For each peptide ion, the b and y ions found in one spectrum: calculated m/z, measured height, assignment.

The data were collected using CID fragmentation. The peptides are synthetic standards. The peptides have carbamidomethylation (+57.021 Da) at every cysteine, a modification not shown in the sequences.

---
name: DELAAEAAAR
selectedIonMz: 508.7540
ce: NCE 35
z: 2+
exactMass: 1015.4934
mz_array: [175.119, 245.077, 246.156, 317.193, 330.177, 358.161, 386.719, 388.230, 429.198, 451.241, 500.235, 517.273, 588.310, 629.278, 659.347, 700.315, 771.352, 772.431, 842.389]
intensity_array: [6, 53, 31, 27, 8, 59, 20, 37, 71, 4, 59, 51, 100, 25, 91, 22, 30, 62, 11]
ion: ["y1", "b2", "y2", "y3", "y7^2", "b3", "y8^2", "y4", "b4", "y9^2", "b5", "y5", "y6", "b6", "y7", "b7", "b8", "y8", "b9"]

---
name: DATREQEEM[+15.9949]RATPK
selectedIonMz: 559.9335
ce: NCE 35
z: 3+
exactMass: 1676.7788
mz_array: [187.071, 244.166, 287.135, 288.119, 345.213, 351.164, 360.197, 415.686, 416.250, 424.718, 444.220, 480.207, 489.240, 553.725, 572.352, 573.263, 617.790, 631.775, 667.294, 695.841, 701.321, 717.818, 719.387, 746.365, 766.344, 830.364, 959.406, 977.472]
intensity_array: [4, 45, 2, 8, 21, 6, 10, 11, 13, 7, 4, 10, 7, 100, 2, 11, 4, 9, 32, 19, 13, 46, 2, 24, 8, 7, 8, 2]
ion: ["b2", "y2", "b5^2", "b3", "y3", "b6^2", "y6^2", "b7^2", "y4", "y7^2", "b4", "b8^2", "y8^2", "b9^2", "y5", "b5", "y10^2", "b10^2", "b11^2", "y11^2", "b6", "b12^2", "y6", "y12^2", "b13^2", "b7", "b8", "y8"]

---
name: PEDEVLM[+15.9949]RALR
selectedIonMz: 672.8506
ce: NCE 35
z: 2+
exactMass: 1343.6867
mz_array: [227.103, 288.203, 342.130, 359.240, 437.768, 471.172, 493.734, 502.289, 515.341, 529.253, 559.803, 570.241, 585.795, 624.324, 662.377, 683.325, 775.461, 830.360, 874.529, 986.461, 1003.572, 1057.498, 1118.599, 1170.582]
intensity_array: [6, 2, 7, 8, 15, 10, 13, 100, 5, 8, 72, 10, 4, 17, 7, 3, 7, 1, 5, 7, 2, 4, 2, 34]
ion: ["b2", "y2", "b3", "y3", "y7^2", "b4", "b8^2", "y8^2", "y4", "b9^2", "y9^2", "b5", "b10^2", "y10^2", "y5", "b6", "y6", "b7", "y7", "b8", "y8", "b9", "y9", "b10"]

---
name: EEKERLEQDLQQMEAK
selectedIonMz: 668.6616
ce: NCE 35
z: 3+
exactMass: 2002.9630
mz_array: [218.150, 239.620, 259.092, 347.193, 367.679, 387.187, 393.211, 424.221, 457.733, 478.233, 481.734, 516.230, 521.762, 545.763, 579.275, 606.292, 610.285, 635.817, 699.847, 734.350, 744.877, 763.876, 785.415, 809.399, 829.396, 847.434, 873.446, 893.917, 914.458, 929.436, 937.967, 962.461, 1042.516, 1090.520, 1157.543, 1219.562, 1270.627]
intensity_array: [53, 4, 2, 10, 5, 2, 1, 9, 3, 26, 2, 2, 5, 15, 27, 54, 5, 15, 9, 89, 48, 13, 3, 69, 12, 100, 41, 56, 4, 37, 5, 43, 4, 22, 2, 3, 1]
ion: ["y2", "y4^2", "b2", "y3", "y6^2", "b3", "b6^2", "y7^2", "b7^2", "y4", "y8^2", "b4", "b8^2", "y9^2", "b9^2", "y5", "y10^2", "b10^2", "b11^2", "y6", "y12^2", "b12^2", "b6", "y13^2", "b13^2", "y7", "y14^2", "b14^2", "b7", "b15^2", "y15^2", "y8", "b8", "y9", "b9", "y10", "b10"]

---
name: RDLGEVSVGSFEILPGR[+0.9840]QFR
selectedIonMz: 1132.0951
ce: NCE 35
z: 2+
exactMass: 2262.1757
mz_array: [322.187, 385.219, 442.241, 450.246, 571.283, 574.291, 670.352, 675.862, 751.896, 757.384, 761.405, 797.423, 828.933, 856.452, 874.489, 911.478, 913.474, 939.989, 971.505, 987.573, 1000.506, 1045.039, 1054.045, 1116.616, 1147.574, 1263.684, 1276.617, 1350.716, 1389.701, 1407.738, 1502.785, 1506.806, 1593.838, 1599.838, 1656.859, 1692.907, 1813.944, 1821.949, 1992.055]
intensity_array: [3, 3, 6, 61, 53, 1, 10, 2, 1, 4, 23, 5, 3, 11, 8, 2, 14, 7, 8, 41, 11, 11, 14, 26, 15, 4, 88, 4, 32, 5, 100, 7, 5, 5, 3, 19, 1, 2, 23]
ion: ["y2", "b3", "b4", "y3", "b5", "b11^2", "b6", "y11^2", "b14^2", "b7", "y6", "y14^2", "b16^2", "b8", "y7", "y16^2", "b9", "y17^2", "b18^2", "y8", "b10", "b19^2", "y19^2", "y9", "b11", "y10", "b12", "y11", "b13", "y12", "b14", "y13", "y14", "b15", "b16", "y15", "b17", "y16", "y18"]

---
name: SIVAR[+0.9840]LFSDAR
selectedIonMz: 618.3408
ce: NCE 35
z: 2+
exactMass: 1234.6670
mz_array: [175.119, 201.123, 246.156, 300.192, 361.183, 371.229, 433.230, 448.215, 468.749, 518.283, 528.314, 595.283, 641.398, 708.367, 788.466, 865.453, 875.499, 936.490, 990.525, 1035.558, 1061.563]
intensity_array: [2, 11, 26, 22, 40, 21, 5, 80, 4, 69, 17, 100, 23, 67, 31, 24, 20, 36, 17, 20, 12]
ion: ["y1", "b2", "y2", "b3", "y3", "b4", "y7^2", "y4", "y8^2", "y9^2", "b5", "y5", "b6", "y6", "b7", "y7", "b8", "y8", "b9", "y9", "b10"]

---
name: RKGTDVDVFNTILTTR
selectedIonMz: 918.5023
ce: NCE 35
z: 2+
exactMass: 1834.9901
mz_array: [285.203, 342.225, 377.214, 443.272, 490.298, 558.299, 566.791, 603.382, 617.315, 657.368, 673.857, 697.370, 704.430, 730.399, 747.894, 772.395, 776.404, 780.923, 818.473, 831.446, 840.452, 871.463, 965.541, 1018.532, 1064.610, 1132.575, 1179.637, 1233.622, 1278.705, 1346.706, 1393.732, 1459.790, 1494.780, 1551.801, 1560.838, 1661.886, 1679.896]
intensity_array: [1, 2, 2, 3, 4, 57, 1, 3, 2, 4, 3, 1, 3, 1, 2, 76, 1, 14, 5, 3, 25, 9, 8, 3, 100, 3, 11, 3, 100, 6, 3, 7, 4, 12, 1, 4, 8]
ion: ["b2", "b3", "y3", "b4", "y4", "b5", "b10^2", "y5", "b11^2", "b6", "b12^2", "y12^2", "y6", "b13^2", "y13^2", "b7", "y14^2", "b14^2", "y7", "b15^2", "y15^2", "b8", "y8", "b9", "y9", "b10", "y10", "b11", "y11", "b12", "y12", "b13", "y13", "y14", "b14", "b15", "y15"]

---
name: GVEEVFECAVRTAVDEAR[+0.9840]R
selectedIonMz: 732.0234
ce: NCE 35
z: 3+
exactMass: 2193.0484
mz_array: [286.140, 332.204, 373.693, 403.241, 415.182, 514.251, 532.284, 537.786, 587.320, 622.839, 638.803, 647.311, 661.319, 689.327, 702.854, 724.846, 746.379, 767.376, 774.380, 790.362, 817.416, 831.893, 840.910, 890.444, 896.415, 918.464, 931.933, 950.392, 954.965, 1010.476, 1019.487, 1021.430, 1120.498, 1276.599, 1448.684]
intensity_array: [2, 4, 3, 8, 4, 13, 14, 23, 9, 3, 22, 63, 4, 29, 12, 1, 100, 11, 31, 4, 6, 26, 23, 14, 8, 13, 26, 2, 14, 19, 6, 6, 15, 3, 3]
ion: ["b3", "y2", "y6^2", "y3", "b4", "b5", "y4", "y9^2", "y10^2", "y11^2", "b11^2", "y5", "b6", "b12^2", "y12^2", "b13^2", "y6", "y13^2", "b14^2", "b7", "y7", "b15^2", "y14^2", "y15^2", "b16^2", "y8", "b17^2", "b8", "y16^2", "b18^2", "y17^2", "b9", "b10", "b11", "b13"]

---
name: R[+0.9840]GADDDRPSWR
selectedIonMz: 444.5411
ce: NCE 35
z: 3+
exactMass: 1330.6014
mz_array: [273.145, 351.196, 408.709, 466.223, 516.205, 523.736, 545.283, 559.255, 579.252, 587.765]
intensity_array: [2, 11, 100, 10, 6, 12, 3, 14, 2, 12]
ion: ["y4^2", "y5^2", "y6^2", "y7^2", "b5", "y8^2", "y4", "y9^2", "b10^2", "y10^2"]